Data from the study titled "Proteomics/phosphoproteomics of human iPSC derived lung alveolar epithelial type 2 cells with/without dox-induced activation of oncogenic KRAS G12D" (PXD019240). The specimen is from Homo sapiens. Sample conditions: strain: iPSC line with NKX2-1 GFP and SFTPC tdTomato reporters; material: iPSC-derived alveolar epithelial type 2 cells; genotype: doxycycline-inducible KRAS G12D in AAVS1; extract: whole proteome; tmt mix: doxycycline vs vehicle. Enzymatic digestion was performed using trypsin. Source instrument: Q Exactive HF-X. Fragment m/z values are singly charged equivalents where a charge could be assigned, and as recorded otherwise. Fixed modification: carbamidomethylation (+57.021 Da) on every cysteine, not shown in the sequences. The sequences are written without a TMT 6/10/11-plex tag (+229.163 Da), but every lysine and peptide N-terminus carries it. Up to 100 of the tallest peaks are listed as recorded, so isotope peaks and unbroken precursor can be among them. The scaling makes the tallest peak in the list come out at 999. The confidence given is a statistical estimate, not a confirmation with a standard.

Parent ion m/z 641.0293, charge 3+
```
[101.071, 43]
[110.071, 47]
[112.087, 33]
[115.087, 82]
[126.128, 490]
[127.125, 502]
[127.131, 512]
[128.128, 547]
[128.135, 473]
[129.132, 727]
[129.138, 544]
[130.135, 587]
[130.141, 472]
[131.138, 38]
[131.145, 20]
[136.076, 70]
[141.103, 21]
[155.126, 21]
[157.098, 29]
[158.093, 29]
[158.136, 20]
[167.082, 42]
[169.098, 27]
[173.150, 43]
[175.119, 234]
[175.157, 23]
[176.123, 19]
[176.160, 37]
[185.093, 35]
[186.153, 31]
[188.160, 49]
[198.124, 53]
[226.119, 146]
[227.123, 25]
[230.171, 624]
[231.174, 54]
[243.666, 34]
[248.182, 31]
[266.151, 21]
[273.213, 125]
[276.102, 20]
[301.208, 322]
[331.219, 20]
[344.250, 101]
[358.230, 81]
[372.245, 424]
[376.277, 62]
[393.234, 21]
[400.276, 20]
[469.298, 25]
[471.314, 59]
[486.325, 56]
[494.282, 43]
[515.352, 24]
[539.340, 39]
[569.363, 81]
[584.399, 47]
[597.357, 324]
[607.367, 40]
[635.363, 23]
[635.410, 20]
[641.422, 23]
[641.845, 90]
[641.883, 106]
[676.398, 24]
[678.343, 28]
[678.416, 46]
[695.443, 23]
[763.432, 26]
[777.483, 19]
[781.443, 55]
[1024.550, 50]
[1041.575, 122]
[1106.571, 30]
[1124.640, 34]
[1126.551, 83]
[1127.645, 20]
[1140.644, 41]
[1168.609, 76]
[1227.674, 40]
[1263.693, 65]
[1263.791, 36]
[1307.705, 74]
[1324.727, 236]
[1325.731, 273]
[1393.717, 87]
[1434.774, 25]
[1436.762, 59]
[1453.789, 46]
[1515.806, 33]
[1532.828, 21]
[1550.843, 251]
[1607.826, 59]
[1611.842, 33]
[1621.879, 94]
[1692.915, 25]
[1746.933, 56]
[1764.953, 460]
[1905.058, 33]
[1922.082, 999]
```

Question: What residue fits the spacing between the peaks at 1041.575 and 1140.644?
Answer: It works out to 99.069, which fits valine (V) (residue mass 99.068).

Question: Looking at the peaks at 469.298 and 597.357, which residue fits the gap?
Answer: Delta = 128.059; match: glutamine (Q) (residue mass 128.059).

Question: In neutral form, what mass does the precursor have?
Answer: The value is 1920.066 Da, the product of (m/z − 1.00728) and 3.

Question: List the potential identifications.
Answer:
* AAPQPSVSCVYKR (near certain)

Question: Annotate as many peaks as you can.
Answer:
129.132	tag reporter
230.171	tag ion
130.135	tag reporter
128.128	tag reporter
129.138	tag reporter
127.131	tag reporter
127.125	tag reporter
126.128	tag reporter
128.135	tag reporter
130.141	tag reporter
372.245	b2
597.357	b4
301.208	b1
1325.731	y9 M+1
1324.727	y9
175.119	y1
273.213	a1
1041.575	y6
344.250	a2
569.363	a4
1307.705	y9-17
136.076	imm Y
781.443	b6
231.174	tag ion M+1
1024.550	y6-17
678.416	y3-17
101.071	imm Q
1140.644	y7
1227.674	y8
131.138	tag reporter
112.087	imm R-17
158.093	y1-17
763.432	b6-18
1434.774	y10-18
469.298	b3
515.352	y2-17
676.398	b5-18
695.443	y3
131.145	tag reporter
176.123	y1 M+1
777.483	y4-17

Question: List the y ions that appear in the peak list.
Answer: y1, y3, y6, y7, y8 and y9.

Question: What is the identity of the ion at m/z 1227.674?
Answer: Identity of m/z 1227.674: y8 - the last 8 residues (SVSCVYKR), charge 1+.

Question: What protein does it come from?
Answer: Vitamin K-dependent gamma-carboxylase (GGCX, P38435), residues 335 to 347.